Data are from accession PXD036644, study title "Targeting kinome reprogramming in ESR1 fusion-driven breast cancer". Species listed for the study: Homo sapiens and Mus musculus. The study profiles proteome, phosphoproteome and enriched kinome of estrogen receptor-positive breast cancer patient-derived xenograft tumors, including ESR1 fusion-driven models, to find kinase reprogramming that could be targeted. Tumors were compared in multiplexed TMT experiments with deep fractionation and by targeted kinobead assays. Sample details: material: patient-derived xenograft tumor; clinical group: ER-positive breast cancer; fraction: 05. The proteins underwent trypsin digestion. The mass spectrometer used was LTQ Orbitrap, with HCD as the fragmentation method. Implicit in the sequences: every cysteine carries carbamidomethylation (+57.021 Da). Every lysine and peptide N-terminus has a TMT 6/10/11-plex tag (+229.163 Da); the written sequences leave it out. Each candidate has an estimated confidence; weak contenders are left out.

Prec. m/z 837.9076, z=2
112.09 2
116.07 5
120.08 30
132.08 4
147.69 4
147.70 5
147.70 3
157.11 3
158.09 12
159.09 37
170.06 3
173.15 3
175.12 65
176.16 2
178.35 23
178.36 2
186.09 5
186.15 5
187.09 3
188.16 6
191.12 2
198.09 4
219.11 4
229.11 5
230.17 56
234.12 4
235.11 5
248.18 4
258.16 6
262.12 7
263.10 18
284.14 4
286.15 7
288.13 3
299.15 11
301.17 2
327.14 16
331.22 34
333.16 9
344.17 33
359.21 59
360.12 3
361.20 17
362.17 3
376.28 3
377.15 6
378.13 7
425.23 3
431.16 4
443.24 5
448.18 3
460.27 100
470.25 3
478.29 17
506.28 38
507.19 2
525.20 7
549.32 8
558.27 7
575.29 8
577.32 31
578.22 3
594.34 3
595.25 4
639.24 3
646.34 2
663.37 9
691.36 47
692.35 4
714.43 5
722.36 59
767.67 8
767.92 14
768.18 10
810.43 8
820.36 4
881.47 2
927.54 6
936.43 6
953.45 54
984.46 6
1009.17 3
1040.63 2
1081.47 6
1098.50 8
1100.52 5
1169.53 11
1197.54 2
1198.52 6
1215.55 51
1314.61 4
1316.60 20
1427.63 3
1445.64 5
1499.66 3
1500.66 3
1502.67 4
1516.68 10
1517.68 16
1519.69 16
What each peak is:
* 460.27 = y3
* 175.12 = y1
* 722.36 = y5
* 359.21 = b1
* 230.17 = tag ion
* 953.45 = b6
* 1215.55 = b8
* 691.36 = b4
* 506.28 = b2
* 159.09 = Imm-W
* 331.22 = a1
* 344.17 = y2-17
* 577.32 = b3
* 120.08 = Imm-F
* 1316.60 = y10
* 263.10 = FD internal
* 478.29 = a2
* 361.20 = y2
* 158.09 = y1-17
* 1169.53 = y9
* 663.37 = a4
* 333.16 = FAN internal
* 549.32 = a3
* 1098.50 = y8
* 575.29 = y4
* 286.15 = VW internal
* 378.13 = DFD internal
* 262.12 = NF internal
* 525.20 = FDFD internal
* 558.27 = y4-17
* 258.16 = VW-28 internal
* 984.46 = y7
* 936.43 = b6-17
* 377.15 = NFD internal
* 1081.47 = y8-17
* 1198.52 = b8-17
* 235.11 = FD-28 internal
* 443.24 = y3-17
* 1100.52 = b7
* 186.09 = AN internal
* 234.12 = NF-28 internal
* 219.11 = FA internal
* 1314.61 = b9
* 820.36 = y6-17
* 157.11 = y1-18
* 448.18 = ANFD internal
* 362.17 = FDV internal
* 191.12 = FA-28 internal
* 112.09 = Imm-R-17
* 1197.54 = b8-18
Ranking:
1. EFANFDFDVWR - almost certain, 99%
Formula: C77[13C]4H108N17[15N]O21
Calculated monoisotopic mass: 1673.8041 Da
Explained intensity: 78%
Bond coverage: 9 of 10
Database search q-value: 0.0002
Neutral mass: 1673.801 Da